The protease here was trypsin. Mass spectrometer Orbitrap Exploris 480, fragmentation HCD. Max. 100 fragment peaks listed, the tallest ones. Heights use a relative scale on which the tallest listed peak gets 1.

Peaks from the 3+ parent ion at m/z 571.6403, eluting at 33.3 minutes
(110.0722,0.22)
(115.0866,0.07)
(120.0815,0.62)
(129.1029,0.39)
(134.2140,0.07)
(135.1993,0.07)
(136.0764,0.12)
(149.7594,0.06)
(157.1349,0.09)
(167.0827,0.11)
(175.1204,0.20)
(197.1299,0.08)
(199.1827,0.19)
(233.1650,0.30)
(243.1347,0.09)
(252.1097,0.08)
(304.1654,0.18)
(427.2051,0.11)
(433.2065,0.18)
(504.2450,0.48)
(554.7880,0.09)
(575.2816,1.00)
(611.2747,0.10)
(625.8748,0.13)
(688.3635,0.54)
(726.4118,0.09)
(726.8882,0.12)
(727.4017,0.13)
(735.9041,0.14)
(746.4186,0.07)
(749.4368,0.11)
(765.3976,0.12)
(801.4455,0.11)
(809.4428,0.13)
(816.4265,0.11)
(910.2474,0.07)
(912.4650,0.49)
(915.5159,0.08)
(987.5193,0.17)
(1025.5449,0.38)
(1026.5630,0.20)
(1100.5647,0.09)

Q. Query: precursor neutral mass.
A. Using (m/z − 1.00728) × 3, the mass is 1711.899 Da.

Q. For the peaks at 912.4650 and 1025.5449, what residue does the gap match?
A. The match is leucine or isoleucine (L/I): gap 113.0799, residue mass 113.0841.

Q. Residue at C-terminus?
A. That is arginine (R).

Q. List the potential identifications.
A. FLGGHTLGELLAAEER [very high, 99%]

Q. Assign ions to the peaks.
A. Imm-H 110.0722, Imm-F 120.0815, y1 175.1204, a2 233.1650, int. EL 243.1347, int. GGH 252.1097, y2 304.1654, y3 433.2065, y4 504.2450, y5 575.2816, y6 688.3635, y14^2 726.8882, y7 801.4455, b9 912.4650, y9 987.5193, b10 1025.5449

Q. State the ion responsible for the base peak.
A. What appears at m/z 575.2816 is y5, namely the last 5 residues (AAEER), charge 1+.

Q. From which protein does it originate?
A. Glucose-6-phosphate isomerase (pgi, A0A8S0XBH7), residues 366 to 381.

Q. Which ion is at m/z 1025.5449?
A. m/z: 1025.5449 | Ion: b10 | Description: the first 10 residues (FLGGHTLGEL), charge 1+